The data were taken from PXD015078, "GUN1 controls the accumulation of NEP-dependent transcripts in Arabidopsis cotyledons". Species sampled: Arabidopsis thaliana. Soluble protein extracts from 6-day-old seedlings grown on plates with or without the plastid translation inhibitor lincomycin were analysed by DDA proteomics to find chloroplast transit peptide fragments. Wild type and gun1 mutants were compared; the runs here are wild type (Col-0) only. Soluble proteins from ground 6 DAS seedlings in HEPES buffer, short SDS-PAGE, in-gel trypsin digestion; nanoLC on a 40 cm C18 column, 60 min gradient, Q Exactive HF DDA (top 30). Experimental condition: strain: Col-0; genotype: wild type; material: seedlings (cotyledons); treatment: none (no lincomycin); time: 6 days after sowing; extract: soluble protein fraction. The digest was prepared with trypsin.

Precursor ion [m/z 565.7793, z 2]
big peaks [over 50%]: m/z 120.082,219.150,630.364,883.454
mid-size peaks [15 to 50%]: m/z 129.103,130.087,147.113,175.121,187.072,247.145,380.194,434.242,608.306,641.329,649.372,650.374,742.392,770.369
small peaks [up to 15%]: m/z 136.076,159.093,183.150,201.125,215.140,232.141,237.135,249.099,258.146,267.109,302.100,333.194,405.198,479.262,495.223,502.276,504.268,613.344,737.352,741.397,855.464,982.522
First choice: AN(+0.98)GEQPVTWK [0.99]
Modified residues: deamidation on N2 | Elemental formula: C50H75N13O17 | Monoisotopic mass: 1129.5404 Da | Bonds covered: 5 of 9 | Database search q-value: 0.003 | Neutral mass: 1129.544 Da
Ions assigned: y1 = 147.113 | y2 = 333.194 | y3 = 434.242 | y5 = 630.364 | b2 = 187.072 | y1-H2O = 129.103 | y1-NH3 = 130.087 | y6-NH3 = 741.397 | internal N(+0.98)GE = 302.100 | imm. W = 159.093